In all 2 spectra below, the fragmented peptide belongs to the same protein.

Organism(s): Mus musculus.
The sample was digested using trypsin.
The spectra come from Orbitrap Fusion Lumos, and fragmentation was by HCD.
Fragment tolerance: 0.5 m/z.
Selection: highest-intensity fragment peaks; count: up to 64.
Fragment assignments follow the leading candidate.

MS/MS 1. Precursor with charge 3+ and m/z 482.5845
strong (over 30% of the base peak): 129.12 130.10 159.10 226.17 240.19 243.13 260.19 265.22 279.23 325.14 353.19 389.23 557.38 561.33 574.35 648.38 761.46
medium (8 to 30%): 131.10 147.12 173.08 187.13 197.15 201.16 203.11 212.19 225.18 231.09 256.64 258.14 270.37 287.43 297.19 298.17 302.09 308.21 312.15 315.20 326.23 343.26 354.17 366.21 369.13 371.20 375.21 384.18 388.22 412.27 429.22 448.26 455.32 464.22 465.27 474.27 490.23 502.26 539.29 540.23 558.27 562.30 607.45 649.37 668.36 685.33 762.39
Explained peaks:
y1: 147.12
y2: 260.19
y3: 375.21
y4: 490.23
y5: 561.33
y6: 648.38
y6^2: 325.14
y7: 761.46
b2: 243.13
b3: 371.20
b4: 557.38
b4^2: 279.23
b5: 685.33
y1-H2O: 129.12
b2-H2O: 225.18
b2-NH3: 226.17
b3-H2O: 353.19
b4-H2O: 539.29
b4-NH3: 540.23
b5-NH3: 668.36
a3 or b5^2: 343.26
imm. W: 159.10
b4 M+1: 558.27
y5 M+1: 562.30
y6 M+1: 649.37
y7 M+1: 762.39
Suggested sequence: KNQWQLSADDLK
Estimated confidence: firm
Competing matches: n/a

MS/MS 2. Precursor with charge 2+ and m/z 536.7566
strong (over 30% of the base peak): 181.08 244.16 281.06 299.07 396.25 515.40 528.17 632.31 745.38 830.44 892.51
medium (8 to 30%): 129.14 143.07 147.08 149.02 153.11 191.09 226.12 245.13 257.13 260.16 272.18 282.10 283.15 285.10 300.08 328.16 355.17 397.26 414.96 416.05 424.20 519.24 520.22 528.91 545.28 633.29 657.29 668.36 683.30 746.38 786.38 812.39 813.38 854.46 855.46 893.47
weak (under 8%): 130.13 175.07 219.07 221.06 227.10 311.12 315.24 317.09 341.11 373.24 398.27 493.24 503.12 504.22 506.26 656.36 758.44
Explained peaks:
y1: 147.08
y2: 244.16
y3: 373.24
y5: 545.28
y6: 632.31
y7: 745.38
y8: 892.51
b1: 181.08
b2: 328.16
y1-H2O: 129.14
y2-H2O: 226.12
y3-H2O: 355.17
b2-NH3: 311.12
a1: 153.11
y6 M+1: 633.29
y7 M+1: 746.38
y8 M+1: 893.47
Suggested sequence: (+43.01)-HFISGDEPK
Estimated confidence: good
Competing matches: n/a

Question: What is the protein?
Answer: 2',3'-cyclic-nucleotide 3'-phosphodiesterase (Cnp, P16330).

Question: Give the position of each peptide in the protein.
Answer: KNQWQLSADDLK (163-174), HFISGDEPK (224-232).

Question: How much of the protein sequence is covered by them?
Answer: That is 21 of 420 residues, so 5%.